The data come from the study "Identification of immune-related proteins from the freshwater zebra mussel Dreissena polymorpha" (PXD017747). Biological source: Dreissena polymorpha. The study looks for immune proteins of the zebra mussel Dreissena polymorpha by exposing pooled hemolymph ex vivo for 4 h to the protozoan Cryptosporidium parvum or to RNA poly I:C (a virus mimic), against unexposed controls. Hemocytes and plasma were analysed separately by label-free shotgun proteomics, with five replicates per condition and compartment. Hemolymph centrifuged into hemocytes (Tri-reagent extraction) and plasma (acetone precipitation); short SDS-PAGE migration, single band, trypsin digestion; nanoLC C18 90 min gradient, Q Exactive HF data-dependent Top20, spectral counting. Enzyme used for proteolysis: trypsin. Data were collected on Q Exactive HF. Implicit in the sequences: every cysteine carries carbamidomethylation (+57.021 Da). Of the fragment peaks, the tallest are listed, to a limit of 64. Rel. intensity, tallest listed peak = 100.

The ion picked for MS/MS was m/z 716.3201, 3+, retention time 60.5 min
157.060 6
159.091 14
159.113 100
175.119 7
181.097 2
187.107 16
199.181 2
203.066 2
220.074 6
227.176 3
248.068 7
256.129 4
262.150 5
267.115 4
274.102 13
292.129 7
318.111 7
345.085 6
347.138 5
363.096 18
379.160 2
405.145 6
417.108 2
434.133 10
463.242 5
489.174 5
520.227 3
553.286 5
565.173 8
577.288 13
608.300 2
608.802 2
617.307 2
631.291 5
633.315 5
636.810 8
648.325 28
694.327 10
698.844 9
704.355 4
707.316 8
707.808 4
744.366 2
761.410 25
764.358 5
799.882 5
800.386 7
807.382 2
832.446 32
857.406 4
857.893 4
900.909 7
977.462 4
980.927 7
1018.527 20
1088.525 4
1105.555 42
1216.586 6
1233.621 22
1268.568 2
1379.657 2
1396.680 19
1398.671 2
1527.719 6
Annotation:
159.091	W immonium
159.113	a2
187.107	b2
203.066	SD internal
220.074	CS-CO internal
248.068	CS internal
274.102	SDA internal
292.129	YQ internal
318.111	DAM internal
345.085	CSD-H2O internal
347.138	b3
363.096	CSD internal
379.160	YQS internal
405.145	SDAM internal
434.133	CSDA internal
463.242	y3
553.286	y9²⁺
577.288	y4
608.300	y10-H2O²⁺
608.802	y10-NH3²⁺
617.307	y10²⁺
631.291	y5-NH3
648.325	y5
698.844	y11²⁺
761.410	y6
764.358	y12²⁺
799.882	y13²⁺
800.386	y13²⁺ 13C
832.446	y7
857.406	y14²⁺
900.909	y15²⁺
980.927	y16²⁺
1018.527	y8
1088.525	y9-NH3
1105.555	y9
1216.586	y10-NH3
1233.621	y10
1379.657	y11-NH3
1396.680	y11
1527.719	y12
Matches: {"SVCSDAMYQSWALANCRK": "very strong"}
PTMs: only the fixed ones | Formula: C89H139N27O29S3 | Precursor error: -0.4 ppm | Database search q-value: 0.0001 | Residues whose order the peaks leave open: S1-V2, C16-K18